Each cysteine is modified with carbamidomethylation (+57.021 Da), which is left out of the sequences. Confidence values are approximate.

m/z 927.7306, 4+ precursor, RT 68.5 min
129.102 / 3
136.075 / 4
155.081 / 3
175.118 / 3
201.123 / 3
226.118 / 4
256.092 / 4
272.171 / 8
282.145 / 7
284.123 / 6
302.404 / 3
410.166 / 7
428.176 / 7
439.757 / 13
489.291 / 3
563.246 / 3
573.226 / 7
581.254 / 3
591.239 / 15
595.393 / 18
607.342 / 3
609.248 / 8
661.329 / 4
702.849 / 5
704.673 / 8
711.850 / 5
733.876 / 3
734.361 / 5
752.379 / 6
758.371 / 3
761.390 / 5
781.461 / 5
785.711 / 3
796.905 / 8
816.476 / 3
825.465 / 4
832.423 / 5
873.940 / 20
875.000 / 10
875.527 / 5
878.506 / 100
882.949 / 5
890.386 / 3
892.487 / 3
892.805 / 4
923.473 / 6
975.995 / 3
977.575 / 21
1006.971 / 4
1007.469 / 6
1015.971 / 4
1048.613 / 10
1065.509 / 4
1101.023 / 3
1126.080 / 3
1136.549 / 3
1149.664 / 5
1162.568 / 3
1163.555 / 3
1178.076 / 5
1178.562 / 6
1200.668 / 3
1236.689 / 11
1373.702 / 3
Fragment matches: {"Y immonium": 136.075, "int(PG)": 155.081, "y1": 175.118, "int(TV)": 201.123, "y2": 272.171, "int(PPS)": 282.145, "int(PGE)": 284.123, "b5-H2O": 428.176, "y8^2+": 439.757, "y9^2+": 489.291, "a6": 581.254, "b6-H2O": 591.239, "y5": 595.393, "int(PGEPLL)": 607.342, "b6": 609.248, "y7": 781.461, "y8": 878.506, "b9": 890.386, "prec-NH3^4+": 923.473, "y9": 977.575, "b21-H2O^2+": 1006.971, "b21-H2O^2+ isotope": 1007.469, "b21^2+": 1015.971, "y10": 1048.613, "b22^2+": 1065.509, "b23^2+": 1101.023, "b24^2+": 1136.549, "y11": 1149.664, "y12": 1236.689}
Peptide: ETGGTYPPSPPPHSSPTPAATVAATVSTAVPGEPLLPR [very likely]
Mods: none
Chemical formula: C165H259N43O54
Theoretical neutral mass: 3706.8843 Da
Matched intensity: 63%
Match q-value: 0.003
From protein: Protein scribble homolog (Scrib, Q80U72)
Position in protein: 935-972
Taxon: Mus musculus
Precursor neutral mass: 3706.893 Da
Order taken from the database: E1-Y6, P7-S9, P10-T21, T25-V26, G32-E33, P34-L36

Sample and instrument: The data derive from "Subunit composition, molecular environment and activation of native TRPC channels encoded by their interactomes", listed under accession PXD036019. The study's record names Mus musculus and Rattus norvegicus. Conditions of this sample: material: brain plasma membrane-enriched fraction; genotype: TRPC1 knockout; treatment: affinity purification with anti-TRPC1 antibodies (1A+1B); extract: solubilised in ComplexioLyte CL-91. Protein digestion was performed with trypsin.